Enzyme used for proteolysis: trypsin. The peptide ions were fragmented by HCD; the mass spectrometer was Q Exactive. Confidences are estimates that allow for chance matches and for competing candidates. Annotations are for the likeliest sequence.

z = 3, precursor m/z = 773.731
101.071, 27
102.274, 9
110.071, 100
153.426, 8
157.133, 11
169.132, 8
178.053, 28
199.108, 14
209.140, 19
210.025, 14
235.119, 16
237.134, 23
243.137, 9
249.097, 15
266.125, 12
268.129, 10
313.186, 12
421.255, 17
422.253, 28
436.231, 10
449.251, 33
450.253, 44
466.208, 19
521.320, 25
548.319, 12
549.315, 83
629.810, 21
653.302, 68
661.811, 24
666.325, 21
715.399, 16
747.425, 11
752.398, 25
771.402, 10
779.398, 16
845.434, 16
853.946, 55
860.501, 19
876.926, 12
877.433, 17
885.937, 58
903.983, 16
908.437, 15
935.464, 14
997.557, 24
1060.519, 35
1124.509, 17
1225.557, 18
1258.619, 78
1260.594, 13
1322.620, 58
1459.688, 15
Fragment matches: immonium Q at 101.071 | immonium H at 110.071 | a2 at 157.133 | internal-PT at 199.108 | internal-HV-CO at 209.140 | internal-HP at 235.119 | internal-HV at 237.134 | internal-QH at 266.125 | b3 at 313.186 | a4 at 422.253 | internal-AQHV at 436.231 | internal-PTLH at 449.251 | b4 at 450.253 | y4 at 466.208 | a5 at 521.320 | b5 at 549.315 | y12-NH3++ at 653.302 | y12++ at 661.811 | y6 at 666.325 | b7 at 747.425 | precursor-CH4SO+++ at 752.398 | y7 at 779.398 | b8 at 860.501 | y16-H2O++ at 876.926 | y16-NH3++ at 877.433 | y16++ at 885.937 | y8 at 908.437 | y17++ at 935.464 | b9 at 997.557 | y10-CH4SO at 1060.519 | y10 at 1124.509 | y11 at 1225.557 | y12-CH4SO at 1258.619 | y12 at 1322.620 | y13 at 1459.688
Candidates:
1) LAQHVPTLHPTSEELSIGSM(ox)R [99%]
Calculated monoisotopic mass: 2318.1689 Da
Matched intensity: 79%
Bonds covered: 12 of 20
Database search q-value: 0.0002
Order not fixed by the main ion series: L1-Q3, P6-T7, S12-E13, S16-I17, G18-R21